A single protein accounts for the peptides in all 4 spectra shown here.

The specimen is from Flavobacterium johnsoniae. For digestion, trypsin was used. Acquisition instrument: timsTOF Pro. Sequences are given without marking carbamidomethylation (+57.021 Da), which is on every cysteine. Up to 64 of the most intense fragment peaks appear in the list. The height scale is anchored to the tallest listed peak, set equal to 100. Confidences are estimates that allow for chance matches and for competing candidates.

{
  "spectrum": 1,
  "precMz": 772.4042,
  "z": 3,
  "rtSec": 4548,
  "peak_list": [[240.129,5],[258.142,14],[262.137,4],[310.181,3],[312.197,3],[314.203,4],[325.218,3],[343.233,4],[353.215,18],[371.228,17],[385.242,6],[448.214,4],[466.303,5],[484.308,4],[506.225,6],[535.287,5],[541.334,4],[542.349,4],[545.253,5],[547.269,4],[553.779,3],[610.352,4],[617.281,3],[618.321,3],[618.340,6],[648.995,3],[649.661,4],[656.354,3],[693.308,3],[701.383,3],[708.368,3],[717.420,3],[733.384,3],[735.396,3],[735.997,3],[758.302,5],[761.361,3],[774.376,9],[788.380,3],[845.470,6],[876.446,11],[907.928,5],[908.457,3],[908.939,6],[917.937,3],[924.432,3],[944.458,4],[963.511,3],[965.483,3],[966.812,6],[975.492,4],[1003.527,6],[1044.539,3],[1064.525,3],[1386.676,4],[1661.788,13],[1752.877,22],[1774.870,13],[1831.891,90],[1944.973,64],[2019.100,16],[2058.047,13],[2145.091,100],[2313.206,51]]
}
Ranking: {"AVSLIGINYFNYDQVIDKDK": 0.99}
Identified fragments:
y18 2145.091
y15 1831.891
y16 1944.973
b4-H2O 353.215
b4 371.228
b3 258.142
y17 2058.047
y13 1661.788
y14 1774.870
y12++ 774.376
internal YDQV 506.225
y7 845.470
y5 618.340
b5-H2O 466.303
y15-NH3++ 907.928
y2 262.137
b5 484.308
b6 541.334
a4 343.233
y18-NH3++ 1064.525
y9-NH3++ 553.779
y6 717.420

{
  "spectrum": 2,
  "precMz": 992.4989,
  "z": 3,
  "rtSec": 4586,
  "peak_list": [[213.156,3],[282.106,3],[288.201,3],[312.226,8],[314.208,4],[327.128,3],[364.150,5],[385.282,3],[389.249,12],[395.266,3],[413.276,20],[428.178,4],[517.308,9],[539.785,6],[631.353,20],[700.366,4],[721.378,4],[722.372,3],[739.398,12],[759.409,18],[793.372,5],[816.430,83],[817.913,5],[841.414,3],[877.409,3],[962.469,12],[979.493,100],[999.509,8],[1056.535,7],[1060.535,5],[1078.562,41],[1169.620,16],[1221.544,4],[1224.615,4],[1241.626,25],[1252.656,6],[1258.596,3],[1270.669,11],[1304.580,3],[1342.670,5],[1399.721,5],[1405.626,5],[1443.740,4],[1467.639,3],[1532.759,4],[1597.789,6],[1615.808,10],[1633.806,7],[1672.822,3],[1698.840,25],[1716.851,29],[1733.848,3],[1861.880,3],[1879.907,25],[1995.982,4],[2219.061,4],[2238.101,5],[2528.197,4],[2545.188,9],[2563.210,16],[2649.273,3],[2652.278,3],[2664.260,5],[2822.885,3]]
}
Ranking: {"VLVTPDNPYGLTFDTTYVYGQNQTIR": 0.99}
Identified fragments:
y8 979.493
y7 816.430
y9 1078.562
b16-H2O 1716.851
y10 1241.626
b17-H2O 1879.907
y5 631.353
b4 413.276
y6 759.409
b11 1169.620
y22 2563.210
b7 739.398
y3 389.249
y8-NH3 962.469
b12 1270.669
b15-H2O 1615.808
y4 517.308
y22-H2O 2545.188
b3 312.226
b9 999.509
b15 1633.806
b10 1056.535
y9++ 539.785
b12-H2O 1252.656
y11 1342.670
b13-H2O 1399.721
y23 2664.260
internal TFD 364.150
y19-H2O 2219.061
b14 1532.759
internal LVT 314.208
internal TPDN 428.178
a4 385.282
y2 288.201
b4-H2O 395.266
b2 213.156
internal PDN 327.128

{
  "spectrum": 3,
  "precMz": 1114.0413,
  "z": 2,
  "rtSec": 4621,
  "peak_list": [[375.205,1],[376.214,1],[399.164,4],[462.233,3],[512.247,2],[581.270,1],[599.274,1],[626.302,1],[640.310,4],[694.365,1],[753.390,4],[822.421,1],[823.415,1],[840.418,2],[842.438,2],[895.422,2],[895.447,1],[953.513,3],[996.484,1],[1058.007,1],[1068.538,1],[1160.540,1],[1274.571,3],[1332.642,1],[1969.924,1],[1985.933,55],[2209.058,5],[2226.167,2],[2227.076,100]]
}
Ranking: {"IQPWDLSIDYTGNVYSPMK": 0.99}
Identified fragments:
parent 2227.076
y17 1985.933
b5 640.310
internal PWD 399.164
b6 753.390
y11 1274.571
b8 953.513
y4 462.233
internal PWDL 512.247
y8 895.422
b7 840.418
y3 375.205
b7-H2O 822.421
y9 996.484
b9 1068.538
b11 1332.642

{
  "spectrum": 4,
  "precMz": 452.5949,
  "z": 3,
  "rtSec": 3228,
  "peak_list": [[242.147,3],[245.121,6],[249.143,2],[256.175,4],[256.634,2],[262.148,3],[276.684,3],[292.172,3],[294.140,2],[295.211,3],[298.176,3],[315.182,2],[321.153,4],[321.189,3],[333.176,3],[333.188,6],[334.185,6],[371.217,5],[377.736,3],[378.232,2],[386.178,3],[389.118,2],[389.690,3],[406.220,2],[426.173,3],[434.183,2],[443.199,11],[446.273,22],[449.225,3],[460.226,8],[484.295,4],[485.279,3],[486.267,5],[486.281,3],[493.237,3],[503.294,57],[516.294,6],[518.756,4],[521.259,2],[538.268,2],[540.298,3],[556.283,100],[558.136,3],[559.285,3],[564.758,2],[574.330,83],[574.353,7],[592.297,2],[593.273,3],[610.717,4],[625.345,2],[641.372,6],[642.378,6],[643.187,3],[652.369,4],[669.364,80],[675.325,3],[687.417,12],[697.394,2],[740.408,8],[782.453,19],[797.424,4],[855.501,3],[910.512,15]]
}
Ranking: {"IGRNDLLAGIASR": 0.99}
Identified fragments:
b5 556.283
y6 574.330
b6 669.364
y5 503.294
y4 446.273
b7 782.453
b9 910.512
y7 687.417
internal GRND 443.199
y2-NH3 245.121
y3 333.188
a6 641.372
y5-NH3 486.267
y2 262.148
internal RND 386.178
y5-H2O 485.279
y3-H2O 315.182
b5-H2O 538.268

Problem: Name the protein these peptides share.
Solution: Outer membrane receptor for ferrienterochelin and colicins (SAMN05444388_108106, A0A1M5RDD6).

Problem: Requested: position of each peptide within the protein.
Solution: AVSLIGINYFNYDQVIDKDK (261-280), IGRNDLLAGIASR (397-409), IQPWDLSIDYTGNVYSPMK (624-642), VLVTPDNPYGLTFDTTYVYGQNQTIR (715-740).

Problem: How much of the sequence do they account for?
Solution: 78 out of 750 residues (10%).